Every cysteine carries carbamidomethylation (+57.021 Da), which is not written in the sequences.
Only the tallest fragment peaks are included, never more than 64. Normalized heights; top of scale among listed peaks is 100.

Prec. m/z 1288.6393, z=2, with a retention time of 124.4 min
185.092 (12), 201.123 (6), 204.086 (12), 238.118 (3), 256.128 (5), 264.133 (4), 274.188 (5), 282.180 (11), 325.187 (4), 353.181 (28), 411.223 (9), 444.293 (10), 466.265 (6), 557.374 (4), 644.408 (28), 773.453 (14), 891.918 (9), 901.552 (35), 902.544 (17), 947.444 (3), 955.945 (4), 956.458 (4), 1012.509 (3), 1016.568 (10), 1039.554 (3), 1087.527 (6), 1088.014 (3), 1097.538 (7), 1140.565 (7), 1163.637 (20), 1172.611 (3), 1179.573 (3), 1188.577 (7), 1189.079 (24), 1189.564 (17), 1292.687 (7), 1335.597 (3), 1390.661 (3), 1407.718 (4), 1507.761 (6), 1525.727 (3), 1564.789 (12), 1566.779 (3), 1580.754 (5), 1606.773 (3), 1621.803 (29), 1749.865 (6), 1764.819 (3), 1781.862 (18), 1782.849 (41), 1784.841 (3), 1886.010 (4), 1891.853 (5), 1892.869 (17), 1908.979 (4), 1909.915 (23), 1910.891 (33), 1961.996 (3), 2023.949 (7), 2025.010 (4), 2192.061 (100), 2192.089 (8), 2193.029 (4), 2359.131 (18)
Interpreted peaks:
274.188: y2+
444.293: y4+
557.374: y5+
644.408: y6+
773.453: y7+
901.552: y8+
1016.568: y9+
1163.637: y10+
1292.687: y11+
1507.761: y13+
1564.789: y14+
1621.803: y15+
1781.862: y16+
1910.891: y17+
955.945: y17++
2023.949: y18+
1012.509: y18++
2192.061: y20+
1188.577: y22++
201.123: b2+
1764.819: y16-NH3+
1892.869: y17-H2O+
947.444: y17-NH3++
1087.527: y20-H2O++
1088.014: y20-NH3++
2359.131: y22-NH3+
1179.573: y22-H2O++
185.092: int(PS)
238.118: int(SPA-H2O)
256.128: int(SPA)
282.180: int(PAI)
353.181: int(PSPA)
411.223: int(PAIE)
466.265: int(PSPAI)
Leading candidate: SIPSPAIECGGTNEFDKESLGIVR
ID confidence: 99%
Runners-up: none
Formula: C110H178N30O39S
Error: +2.0 ppm
Intensity explained: 67%
Cleavages seen: 17 of 23
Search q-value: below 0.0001
Species: Schistosoma mansoni
Precursor neutral mass: 2575.264 Da
Stretches of unproven order: S1-I2, P3-S4, P5-A6, T12-N13, G21-I22, V23-R24

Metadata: The biological material was derived from Schistosoma mansoni. Experimental condition: material: male head; time: adult, 45 days after mouse infection; sex: male. Proteolytic enzyme: trypsin.